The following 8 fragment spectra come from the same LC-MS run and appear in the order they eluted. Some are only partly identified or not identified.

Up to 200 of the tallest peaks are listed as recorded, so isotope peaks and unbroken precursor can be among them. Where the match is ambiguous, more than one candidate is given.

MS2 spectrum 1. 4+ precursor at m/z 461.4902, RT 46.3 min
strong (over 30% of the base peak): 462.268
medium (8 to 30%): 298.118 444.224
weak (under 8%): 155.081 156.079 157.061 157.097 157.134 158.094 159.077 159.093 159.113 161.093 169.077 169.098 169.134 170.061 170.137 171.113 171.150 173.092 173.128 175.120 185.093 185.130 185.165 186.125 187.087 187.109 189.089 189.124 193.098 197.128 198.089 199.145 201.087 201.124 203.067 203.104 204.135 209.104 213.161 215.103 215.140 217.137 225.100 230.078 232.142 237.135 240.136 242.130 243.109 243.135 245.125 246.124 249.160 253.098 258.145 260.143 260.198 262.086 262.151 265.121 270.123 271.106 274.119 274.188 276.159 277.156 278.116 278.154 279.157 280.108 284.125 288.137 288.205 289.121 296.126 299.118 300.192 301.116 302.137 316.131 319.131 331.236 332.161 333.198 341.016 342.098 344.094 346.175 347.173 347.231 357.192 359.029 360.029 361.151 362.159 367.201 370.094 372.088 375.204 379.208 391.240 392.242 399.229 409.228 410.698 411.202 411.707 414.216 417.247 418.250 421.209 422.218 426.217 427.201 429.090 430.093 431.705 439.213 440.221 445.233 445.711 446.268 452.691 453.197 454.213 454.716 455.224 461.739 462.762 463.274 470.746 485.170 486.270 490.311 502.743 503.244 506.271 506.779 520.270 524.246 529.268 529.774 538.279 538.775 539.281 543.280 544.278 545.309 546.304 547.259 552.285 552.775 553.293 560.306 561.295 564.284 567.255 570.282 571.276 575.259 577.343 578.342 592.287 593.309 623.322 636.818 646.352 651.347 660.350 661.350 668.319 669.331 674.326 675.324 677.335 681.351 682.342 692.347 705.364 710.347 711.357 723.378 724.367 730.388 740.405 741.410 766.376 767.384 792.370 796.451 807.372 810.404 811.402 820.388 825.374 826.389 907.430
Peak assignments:
278.154	y2 +MK
391.240	y3 +I
490.311	y4 +V
577.343	y5 +S
740.405	y6 +Y
262.086	b2 +M(ox)N
361.151	b3 +V
820.388	b6 +K(cam)HH
410.698	b6^2
907.430	b7 +S
454.213	b7^2
502.743	b8^2 +P
552.285	b9^2 +V
677.335	b11^2 +YS
260.143	y2-H2O
560.306	y5-NH3
723.378	y6-NH3
198.089	b2-CH4SO
445.711	b7-NH3^2
543.280	b9-H2O^2
668.319	b11-H2O^2
279.157	y2 M+1
392.242	y3 M+1
454.716	b7^2 M+1
503.244	b8^2 M+1
578.342	y5 M+1
741.410	y6 M+1
Candidate: M(ox)NVK(cam)HHSPVYSVIMK
Assignment confidence: 0.15
Next best: M(ox)NVKH(cam)HSPVYSVIMK [0.10]; M(ox)NVKHH(cam)SPVYSVIMK [0.10]; something unlisted [0.65]

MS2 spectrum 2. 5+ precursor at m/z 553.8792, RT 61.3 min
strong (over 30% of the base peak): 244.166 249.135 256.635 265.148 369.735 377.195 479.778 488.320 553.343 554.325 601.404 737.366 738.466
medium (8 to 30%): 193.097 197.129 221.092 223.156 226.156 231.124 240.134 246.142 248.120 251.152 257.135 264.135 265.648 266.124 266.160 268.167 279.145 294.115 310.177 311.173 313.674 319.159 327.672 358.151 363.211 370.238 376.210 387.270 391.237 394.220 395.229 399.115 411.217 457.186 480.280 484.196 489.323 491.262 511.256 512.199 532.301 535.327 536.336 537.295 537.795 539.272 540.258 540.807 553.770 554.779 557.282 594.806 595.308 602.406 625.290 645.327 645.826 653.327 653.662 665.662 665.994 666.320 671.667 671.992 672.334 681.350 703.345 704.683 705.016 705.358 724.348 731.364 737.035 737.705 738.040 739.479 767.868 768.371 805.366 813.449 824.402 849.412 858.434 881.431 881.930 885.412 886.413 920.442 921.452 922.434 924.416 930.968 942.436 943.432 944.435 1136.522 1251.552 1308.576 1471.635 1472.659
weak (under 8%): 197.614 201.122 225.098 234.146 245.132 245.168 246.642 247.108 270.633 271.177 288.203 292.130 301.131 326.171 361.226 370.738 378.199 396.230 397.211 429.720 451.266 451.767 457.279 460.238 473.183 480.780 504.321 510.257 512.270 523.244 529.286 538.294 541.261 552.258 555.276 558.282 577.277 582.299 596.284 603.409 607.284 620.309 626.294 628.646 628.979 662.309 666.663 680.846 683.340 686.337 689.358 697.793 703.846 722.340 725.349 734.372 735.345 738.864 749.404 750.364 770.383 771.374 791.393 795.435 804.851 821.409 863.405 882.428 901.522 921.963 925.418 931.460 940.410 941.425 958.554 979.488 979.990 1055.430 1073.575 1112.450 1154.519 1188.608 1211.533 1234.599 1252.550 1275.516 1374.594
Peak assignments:
288.203	y2 +LR
387.270	y3 +V
488.320	y4 +T
601.404	y5 +L
738.466	y6 +H
369.735	y6^2
901.522	y7 +Y
451.266	y7^2
958.554	y8 +G
479.778	y8^2
1073.575	y9 +D
537.295	y9^2
1188.608	y10 +D
594.806	y10^2
645.327	y11^2 +T
680.846	y12^2 +A
628.646	y16^3
671.667	y17^3 +E
704.683	y18^3 +V
737.035	y19^3 +P
791.393	y20^3 +Y
266.160	b2 +KH
394.220	b3 +Q
197.614	b3^2
557.282	b4 +Y
279.145	b4^2
327.672	b5^2 +P
703.345	b11^2
738.864	b12^2 +A
271.177	y2-NH3
361.226	y6-NH3^2
249.135	b2-NH3
376.210	b3-H2O
377.195	b3-NH3
539.272	b4-H2O
540.258	b4-NH3
270.633	b4-NH3^2
319.159	b5-NH3^2
924.416	b16-NH3^2
529.286	a4
193.097	internal GY-CO
197.129	internal PV
201.122	internal TV
221.092	internal GY
223.156	internal HL-CO
251.152	internal HL
264.135	internal QY-CO
266.124	internal HQ
292.130	internal QY
301.131	internal YH
326.171	internal PVE
358.151	internal GYH
370.238	y6^2 M+1
370.738	y6^2 M+2
378.199	b3-NH3 M+1
451.767	y7^2 M+1
480.280	y8^2 M+1
480.780	y8^2 M+2
489.323	y4 M+1
537.795	y9^2 M+1
538.294	y9^2 M+2
541.261	b4-NH3 M+1
558.282	b4 M+1
595.308	y10^2 M+1
602.406	y5 M+1
603.409	y5 M+2
628.979	y16^3 M+1
645.826	y11^2 M+1
681.350	y12^2 M+1
703.846	b11^2 M+1
705.016	y18^3 M+1
737.366	y19^3 M+1
737.705	y19^3 M+2
738.040	y19^3 M+3
Candidate: KHQYPVEEH(cam)TVATDDGYHLTVLR
Assignment confidence: 0.60
Next best: KHQYPVE(cam)EHTVATDDGYHLTVLR [0.10]; KHQYPVEE(cam)HTVATDDGYHLTVLR [0.05]; something unlisted [0.25]

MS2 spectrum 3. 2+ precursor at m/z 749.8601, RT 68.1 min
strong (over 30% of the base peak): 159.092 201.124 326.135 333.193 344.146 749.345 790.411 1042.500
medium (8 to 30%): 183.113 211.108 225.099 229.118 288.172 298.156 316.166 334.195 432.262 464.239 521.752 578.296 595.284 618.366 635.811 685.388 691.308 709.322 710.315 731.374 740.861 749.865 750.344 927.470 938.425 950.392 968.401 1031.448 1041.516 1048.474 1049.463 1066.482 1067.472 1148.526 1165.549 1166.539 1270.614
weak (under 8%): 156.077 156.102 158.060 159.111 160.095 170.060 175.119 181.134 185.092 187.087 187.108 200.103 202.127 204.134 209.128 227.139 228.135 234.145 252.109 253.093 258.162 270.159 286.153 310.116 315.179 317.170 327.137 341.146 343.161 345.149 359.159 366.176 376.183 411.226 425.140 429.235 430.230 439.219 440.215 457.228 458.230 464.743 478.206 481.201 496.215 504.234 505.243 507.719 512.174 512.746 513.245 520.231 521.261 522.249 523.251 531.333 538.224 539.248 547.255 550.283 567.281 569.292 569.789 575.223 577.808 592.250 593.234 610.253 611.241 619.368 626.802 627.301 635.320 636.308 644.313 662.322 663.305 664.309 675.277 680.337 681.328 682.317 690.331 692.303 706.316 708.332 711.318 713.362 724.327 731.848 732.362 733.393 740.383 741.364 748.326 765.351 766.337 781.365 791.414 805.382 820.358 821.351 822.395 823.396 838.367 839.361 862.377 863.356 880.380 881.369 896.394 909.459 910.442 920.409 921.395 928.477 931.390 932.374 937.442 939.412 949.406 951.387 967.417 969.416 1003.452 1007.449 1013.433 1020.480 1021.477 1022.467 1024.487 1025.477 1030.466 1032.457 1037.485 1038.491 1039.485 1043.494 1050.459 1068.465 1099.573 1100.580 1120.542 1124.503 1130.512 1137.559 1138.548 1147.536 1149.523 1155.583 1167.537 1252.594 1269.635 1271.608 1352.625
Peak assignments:
333.193	y2 +WK
432.262	y3 +V
531.333	y4 +V
618.366	y5 +S
733.393	y6 +D
790.411	y7 +G
927.470	y8 +H
464.239	y8^2
1042.500	y9 +N(deam)
521.752	y9^2
1155.583	y10 +I
578.296	y10^2
1270.614	y11 +D
635.811	y11^2
229.118	b2 +EV
344.146	b3 +D
457.228	b4 +I
709.322	b6 +N(deam)H
766.337	b7 +G
881.369	b8 +D
968.401	b9 +S
1067.472	b10 +V
1166.539	b11 +V
1352.625	b12 +W
316.166	y2-NH3
909.459	y8-H2O
910.442	y8-NH3
1024.487	y9-H2O
1025.477	y9-NH3
512.746	y9-H2O^2
1137.559	y10-H2O
1138.548	y10-NH3
569.292	y10-H2O^2
1252.594	y11-H2O
626.802	y11-H2O^2
211.108	b2-H2O
326.135	b3-H2O
439.219	b4-H2O
691.308	b6-H2O
692.303	b6-NH3
863.356	b8-H2O
950.392	b9-H2O
1049.463	b10-H2O
1148.526	b11-H2O
201.124	a2
429.235	a4
681.328	a6
740.861	p-H2O^2
749.865	p^2
187.108	internal SV
225.099	internal N(deam)H-CO
253.093	internal N(deam)H
310.116	internal N(deam)HG
359.159	internal GDSV
366.176	internal IN(deam)H
159.092	W immonium
160.095	W immonium M+1
202.127	a2 M+1
317.170	y2-NH3 M+1
327.137	b3-H2O M+1
334.195	y2 M+1
345.149	b3 M+1
464.743	y8^2 M+1
513.245	y9-H2O^2 M+1
522.249	y9^2 M+1
569.789	y10-H2O^2 M+1
619.368	y5 M+1
627.301	y11-H2O^2 M+1
636.308	y11^2 M+1
741.364	p-H2O^2 M+1
791.414	y7 M+1
928.477	y8 M+1
951.387	b9-H2O M+1
1043.494	y9 M+1
1050.459	b10-H2O M+1
1149.523	b11-H2O M+1
1167.537	b11 M+1
1271.608	y11 M+1
Candidate: EVDIN(deam)HGDSVVWK
Assignment confidence: 0.95
Bonds covered: 11 of 12; Stretches of unproven order: E1-V2

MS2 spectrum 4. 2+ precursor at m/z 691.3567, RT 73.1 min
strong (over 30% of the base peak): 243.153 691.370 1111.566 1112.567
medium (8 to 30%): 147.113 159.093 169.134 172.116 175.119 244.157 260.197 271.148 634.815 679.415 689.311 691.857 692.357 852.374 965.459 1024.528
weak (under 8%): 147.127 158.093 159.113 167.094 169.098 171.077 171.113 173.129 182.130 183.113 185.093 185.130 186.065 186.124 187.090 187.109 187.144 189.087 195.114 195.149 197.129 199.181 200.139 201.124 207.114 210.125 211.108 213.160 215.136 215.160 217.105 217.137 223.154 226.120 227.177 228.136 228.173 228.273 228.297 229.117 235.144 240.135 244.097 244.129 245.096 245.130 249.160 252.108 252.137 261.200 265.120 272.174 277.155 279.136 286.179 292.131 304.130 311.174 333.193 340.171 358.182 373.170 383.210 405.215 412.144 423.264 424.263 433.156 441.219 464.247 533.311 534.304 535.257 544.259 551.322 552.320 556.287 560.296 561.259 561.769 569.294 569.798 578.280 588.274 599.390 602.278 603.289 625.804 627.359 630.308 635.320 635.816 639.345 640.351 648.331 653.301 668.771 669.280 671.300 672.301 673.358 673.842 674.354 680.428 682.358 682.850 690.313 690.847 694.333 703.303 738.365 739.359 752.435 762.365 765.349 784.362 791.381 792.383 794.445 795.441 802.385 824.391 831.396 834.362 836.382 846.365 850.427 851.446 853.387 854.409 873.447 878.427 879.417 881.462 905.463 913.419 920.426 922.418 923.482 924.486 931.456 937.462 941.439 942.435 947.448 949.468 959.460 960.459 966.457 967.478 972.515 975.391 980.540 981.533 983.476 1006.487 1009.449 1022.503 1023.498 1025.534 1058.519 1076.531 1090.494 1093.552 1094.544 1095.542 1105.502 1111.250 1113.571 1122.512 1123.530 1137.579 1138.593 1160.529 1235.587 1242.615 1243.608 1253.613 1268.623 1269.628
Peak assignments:
147.113	y1 +K
260.197	y2 +L
423.264	y3 +Y
551.322	y4 +Q
679.415	y5 +K
794.445	y6 +D
923.482	y7 +E
1024.528	y8 +T
1111.566	y9 +S
556.287	y9^2
1242.615	y10 +M
271.148	b2 +(+26)-IM
358.182	b3 +S
588.274	b5 +TE
703.303	b6 +D
831.396	b7 +K
959.460	b8 +Q
1122.512	b9 +Y
561.769	b9^2
1235.587	b10 +L
533.311	y4-H2O
534.304	y4-NH3
905.463	y7-H2O
1093.552	y9-H2O
1094.544	y9-NH3
340.171	b3-H2O
441.219	b4-H2O
941.439	b8-H2O
1105.502	b9-NH3
243.153	a2
931.456	a8
682.358	p-H2O^2
682.850	p-NH3^2
171.077	internal ST-H2O
189.087	internal ST
244.129	internal DK
249.160	internal YL-CO
277.155	internal YL
292.131	internal QY
373.170	internal EDK
405.215	internal QYL
433.156	internal STED
535.257	internal DKQY
244.157	a2 M+1
261.200	y2 M+1
424.263	y3 M+1
795.441	y6 M+1
924.486	y7 M+1
942.435	b8-H2O M+1
960.459	b8 M+1
1025.534	y8 M+1
1095.542	y9-NH3 M+1
1112.567	y9 M+1
1113.571	y9 M+2
1243.608	y10 M+1
Candidate: (+26)-IMSTEDKQYLK
Assignment confidence: 0.25
Next best: something unlisted [0.75]

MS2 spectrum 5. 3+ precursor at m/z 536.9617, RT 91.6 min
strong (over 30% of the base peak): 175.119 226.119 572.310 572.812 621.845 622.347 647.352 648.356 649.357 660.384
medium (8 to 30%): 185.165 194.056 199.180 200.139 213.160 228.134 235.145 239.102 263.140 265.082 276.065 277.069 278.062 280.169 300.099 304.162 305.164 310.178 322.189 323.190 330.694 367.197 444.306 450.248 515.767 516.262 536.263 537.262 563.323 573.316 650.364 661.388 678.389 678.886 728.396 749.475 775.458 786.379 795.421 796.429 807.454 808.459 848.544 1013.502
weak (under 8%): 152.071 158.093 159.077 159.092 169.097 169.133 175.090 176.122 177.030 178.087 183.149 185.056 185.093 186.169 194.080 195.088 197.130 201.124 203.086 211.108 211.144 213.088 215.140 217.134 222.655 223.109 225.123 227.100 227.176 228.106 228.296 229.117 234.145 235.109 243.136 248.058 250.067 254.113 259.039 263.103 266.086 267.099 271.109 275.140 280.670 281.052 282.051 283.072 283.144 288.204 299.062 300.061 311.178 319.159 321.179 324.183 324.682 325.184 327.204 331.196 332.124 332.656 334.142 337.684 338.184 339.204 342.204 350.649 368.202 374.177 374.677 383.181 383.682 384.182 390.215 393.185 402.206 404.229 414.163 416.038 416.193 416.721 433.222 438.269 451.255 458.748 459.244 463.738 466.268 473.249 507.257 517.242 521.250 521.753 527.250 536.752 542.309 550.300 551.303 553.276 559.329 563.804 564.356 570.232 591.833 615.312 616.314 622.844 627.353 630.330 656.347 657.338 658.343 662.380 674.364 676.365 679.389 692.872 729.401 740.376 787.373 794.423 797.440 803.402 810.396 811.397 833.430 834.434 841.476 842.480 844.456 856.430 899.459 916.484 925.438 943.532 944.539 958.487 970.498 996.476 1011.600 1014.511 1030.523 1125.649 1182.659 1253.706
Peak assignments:
175.119	y1 +R
288.204	y2 +I
444.306	y3 +R
222.655	y3^2
559.329	y4 +D
280.169	y4^2
674.364	y5 +D
337.684	y5^2
803.402	y6 +E
402.206	y6^2
916.484	y7 +I
458.748	y7^2
1030.523	y8 +N
515.767	y8^2
572.310	y9^2 +I
621.845	y10^2 +V
678.389	y11^2 +L
254.113	b3 +D(-h2o)GV
367.197	b4 +L
466.268	b5 +V
158.093	y1-NH3
542.309	y4-NH3
656.347	y5-H2O
657.338	y5-NH3
786.379	y6-NH3
899.459	y7-NH3
1013.502	y8-NH3
507.257	y8-NH3^2
563.804	y9-NH3^2
676.365	b7-NH3
226.119	a3
339.204	a4
438.269	a5
327.204	internal VIN
176.122	y1 M+1
280.670	y4^2 M+1
368.202	b4 M+1
572.812	y9^2 M+1
573.316	y9^2 M+2
622.347	y10^2 M+1
622.844	y10^2 M+2
658.343	y5-NH3 M+1
678.886	y11^2 M+1
679.389	y11^2 M+2
1014.511	y8-NH3 M+1
Candidate: D(-h2o)GVLVINIEDDRIR
Assignment confidence: 0.85
Next best: something unlisted [0.15]
Bonds covered: 11 of 13; Stretches of unproven order: D1-V3

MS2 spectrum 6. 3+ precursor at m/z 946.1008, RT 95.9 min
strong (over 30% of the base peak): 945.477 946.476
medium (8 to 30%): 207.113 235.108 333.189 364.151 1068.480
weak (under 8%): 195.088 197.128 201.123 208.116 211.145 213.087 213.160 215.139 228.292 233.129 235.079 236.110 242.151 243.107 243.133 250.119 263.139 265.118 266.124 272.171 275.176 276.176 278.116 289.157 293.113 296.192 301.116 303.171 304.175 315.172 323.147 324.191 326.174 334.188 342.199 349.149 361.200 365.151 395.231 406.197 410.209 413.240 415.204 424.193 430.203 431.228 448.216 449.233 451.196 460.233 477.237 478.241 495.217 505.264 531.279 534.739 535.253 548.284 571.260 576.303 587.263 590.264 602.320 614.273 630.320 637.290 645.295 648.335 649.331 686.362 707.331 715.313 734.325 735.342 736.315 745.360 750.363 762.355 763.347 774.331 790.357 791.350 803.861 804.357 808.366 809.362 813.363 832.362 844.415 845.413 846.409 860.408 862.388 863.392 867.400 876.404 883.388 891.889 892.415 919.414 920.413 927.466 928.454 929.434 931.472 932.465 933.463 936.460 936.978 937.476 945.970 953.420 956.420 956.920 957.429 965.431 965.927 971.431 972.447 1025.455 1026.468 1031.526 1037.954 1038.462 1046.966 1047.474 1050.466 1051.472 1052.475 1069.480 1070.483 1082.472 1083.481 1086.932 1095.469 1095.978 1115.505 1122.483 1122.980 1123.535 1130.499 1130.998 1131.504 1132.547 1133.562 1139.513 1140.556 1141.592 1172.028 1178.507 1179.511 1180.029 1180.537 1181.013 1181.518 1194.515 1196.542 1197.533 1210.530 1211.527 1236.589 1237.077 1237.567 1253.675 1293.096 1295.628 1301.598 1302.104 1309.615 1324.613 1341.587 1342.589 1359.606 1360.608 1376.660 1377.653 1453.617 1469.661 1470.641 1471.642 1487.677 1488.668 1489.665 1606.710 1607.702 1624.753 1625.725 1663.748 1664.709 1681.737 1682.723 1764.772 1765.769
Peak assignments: no assignments
Candidate: none found

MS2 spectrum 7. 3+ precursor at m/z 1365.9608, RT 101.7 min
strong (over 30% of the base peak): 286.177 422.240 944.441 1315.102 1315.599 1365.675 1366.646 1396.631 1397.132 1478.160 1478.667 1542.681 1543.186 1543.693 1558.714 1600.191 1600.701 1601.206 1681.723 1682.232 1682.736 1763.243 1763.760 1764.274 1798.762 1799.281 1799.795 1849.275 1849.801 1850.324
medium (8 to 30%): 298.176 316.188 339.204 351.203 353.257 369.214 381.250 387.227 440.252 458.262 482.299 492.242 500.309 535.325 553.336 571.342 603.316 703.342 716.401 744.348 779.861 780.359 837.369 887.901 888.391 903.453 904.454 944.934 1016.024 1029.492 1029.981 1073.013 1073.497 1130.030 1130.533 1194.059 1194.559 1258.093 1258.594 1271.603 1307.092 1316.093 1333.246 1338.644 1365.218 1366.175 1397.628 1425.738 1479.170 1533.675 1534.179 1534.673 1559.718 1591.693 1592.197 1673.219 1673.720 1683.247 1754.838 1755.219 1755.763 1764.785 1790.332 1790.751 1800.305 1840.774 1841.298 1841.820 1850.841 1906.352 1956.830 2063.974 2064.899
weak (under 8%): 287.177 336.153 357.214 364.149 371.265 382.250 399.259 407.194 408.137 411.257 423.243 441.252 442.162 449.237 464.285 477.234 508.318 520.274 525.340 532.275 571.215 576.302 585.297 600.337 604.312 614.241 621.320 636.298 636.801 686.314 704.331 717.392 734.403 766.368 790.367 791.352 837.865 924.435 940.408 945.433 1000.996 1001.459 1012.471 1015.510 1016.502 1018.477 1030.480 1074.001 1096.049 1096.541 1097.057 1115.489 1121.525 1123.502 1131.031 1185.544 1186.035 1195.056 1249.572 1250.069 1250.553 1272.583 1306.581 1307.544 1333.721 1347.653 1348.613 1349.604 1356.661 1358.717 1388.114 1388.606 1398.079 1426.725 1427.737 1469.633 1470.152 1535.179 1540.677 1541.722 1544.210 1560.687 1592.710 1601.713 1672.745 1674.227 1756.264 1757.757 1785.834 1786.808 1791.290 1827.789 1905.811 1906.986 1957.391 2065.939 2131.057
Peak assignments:
492.242	y4
703.342	y6 +PN
790.367	y7 +S
903.453	y8 +L
1018.477	y9 +D
1115.489	y10 +N(-nh3)
1271.603	y11 +R
636.298	y11^2
744.348	y13^2 +TD
1558.714	y14 +A
779.861	y14^2
837.369	y15^2 +D
887.901	y16^2 +T
944.441	y17^2 +L
1000.996	y18^2 +I
1029.492	y19^2 +G
1073.013	y20^2 +S
1130.030	y21^2 +N
1194.059	y22^2 +Q
1258.093	y23^2 +Q
1315.102	y24^2 +N
1396.631	y25^2 +Y
1478.160	y26^2 +Y
1542.681	y27^2 +E
1600.191	y28^2 +D
1681.723	y29^2 +Y
1763.243	y30^2 +Y
1798.762	y31^2 +A
1849.275	y32^2 +T
286.177	b3 +ALT
399.259	b4 +I
500.309	b5 +T
571.342	b6 +A
734.403	b7 +Y
686.314	y6-NH3
1001.459	y9-NH3
1469.633	y13-H2O
1540.677	y14-H2O
1757.757	y16-NH3
1121.525	y21-NH3^2
1185.544	y22-NH3^2
1249.572	y23-NH3^2
1306.581	y24-NH3^2
1388.114	y25-NH3^2
1533.675	y27-H2O^2
1591.693	y28-NH3^2
1672.745	y29-H2O^2
1673.219	y29-NH3^2
1840.774	y32-NH3^2
381.250	b4-H2O
482.299	b5-H2O
553.336	b6-H2O
716.401	b7-H2O
371.265	a4
298.176	internal LSP
316.188	internal TIT
336.153	internal TAY
408.137	internal YDE
442.162	internal YYD
449.237	internal ITAY
287.177	b3 M+1
382.250	b4-H2O M+1
636.801	y11^2 M+1
780.359	y14^2 M+1
837.865	y15^2 M+1
904.454	y8 M+1
944.934	y17^2 M+1
945.433	y17^2 M+2
1130.533	y21^2 M+1
1131.031	y21^2 M+2
1194.559	y22^2 M+1
1195.056	y22^2 M+2
1250.069	y23-NH3^2 M+1
1258.594	y23^2 M+1
1307.092	y24-NH3^2 M+1
1315.599	y24^2 M+1
1316.093	y24^2 M+2
1388.606	y25-NH3^2 M+1
1397.132	y25^2 M+1
1397.628	y25^2 M+2
1478.667	y26^2 M+1
1479.170	y26^2 M+2
1534.179	y27-H2O^2 M+1
1534.673	y27-H2O^2 M+2
1535.179	y27-H2O^2 M+3
1543.186	y27^2 M+1
1543.693	y27^2 M+2
1559.718	y14 M+1
1592.197	y28-NH3^2 M+1
1592.710	y28-NH3^2 M+2
1600.701	y28^2 M+1
1601.206	y28^2 M+2
1601.713	y28^2 M+3
1673.720	y29-NH3^2 M+1
1674.227	y29-NH3^2 M+2
1682.232	y29^2 M+1
1682.736	y29^2 M+2
1683.247	y29^2 M+3
1763.760	y30^2 M+1
1764.274	y30^2 M+2
1764.785	y30^2 M+3
Candidate: ALTITAYYDEYYNQQNSGILTDATDRN(-nh3)DLSPNSETR
Assignment confidence: 0.70
Next best: something unlisted [0.30]

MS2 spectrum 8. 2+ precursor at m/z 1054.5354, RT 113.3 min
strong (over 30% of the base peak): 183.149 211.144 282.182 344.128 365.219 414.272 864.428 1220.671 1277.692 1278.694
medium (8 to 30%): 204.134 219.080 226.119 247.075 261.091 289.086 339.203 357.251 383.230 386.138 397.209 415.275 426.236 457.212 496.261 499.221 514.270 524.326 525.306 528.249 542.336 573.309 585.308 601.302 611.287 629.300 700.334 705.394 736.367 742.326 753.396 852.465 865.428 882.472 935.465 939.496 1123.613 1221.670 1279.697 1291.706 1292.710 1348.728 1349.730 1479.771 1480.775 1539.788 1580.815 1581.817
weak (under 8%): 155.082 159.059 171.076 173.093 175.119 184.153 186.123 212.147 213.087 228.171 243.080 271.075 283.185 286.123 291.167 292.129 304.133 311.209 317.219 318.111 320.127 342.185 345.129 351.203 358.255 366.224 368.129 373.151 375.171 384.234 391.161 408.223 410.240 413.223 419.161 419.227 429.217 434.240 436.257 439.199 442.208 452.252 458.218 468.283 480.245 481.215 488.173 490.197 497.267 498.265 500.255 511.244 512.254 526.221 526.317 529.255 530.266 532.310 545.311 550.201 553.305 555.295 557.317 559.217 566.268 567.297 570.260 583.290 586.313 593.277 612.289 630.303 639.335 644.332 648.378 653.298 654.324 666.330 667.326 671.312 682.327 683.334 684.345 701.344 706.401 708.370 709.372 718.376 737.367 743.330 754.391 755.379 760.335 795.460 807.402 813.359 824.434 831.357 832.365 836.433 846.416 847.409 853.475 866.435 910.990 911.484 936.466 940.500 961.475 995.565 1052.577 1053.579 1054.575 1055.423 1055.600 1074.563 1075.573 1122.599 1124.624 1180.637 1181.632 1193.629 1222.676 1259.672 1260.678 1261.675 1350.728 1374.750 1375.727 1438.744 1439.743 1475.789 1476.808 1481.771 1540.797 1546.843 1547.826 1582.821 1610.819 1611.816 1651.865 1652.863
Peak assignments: no assignments
Candidate: no peptide assigned

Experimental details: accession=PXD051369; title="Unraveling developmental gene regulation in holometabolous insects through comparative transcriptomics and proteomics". This one is from Bombyx mori. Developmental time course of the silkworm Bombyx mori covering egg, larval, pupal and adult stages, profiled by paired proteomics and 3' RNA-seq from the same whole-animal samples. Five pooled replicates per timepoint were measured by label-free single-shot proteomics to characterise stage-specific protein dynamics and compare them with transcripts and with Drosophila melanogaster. Conditions of this sample: material: whole animal; time: egg, freshly laid (white); stage: egg. Proteins were proteolysed with trypsin. Spectra were acquired by HCD fragmentation; the instrument was Orbitrap Exploris 480.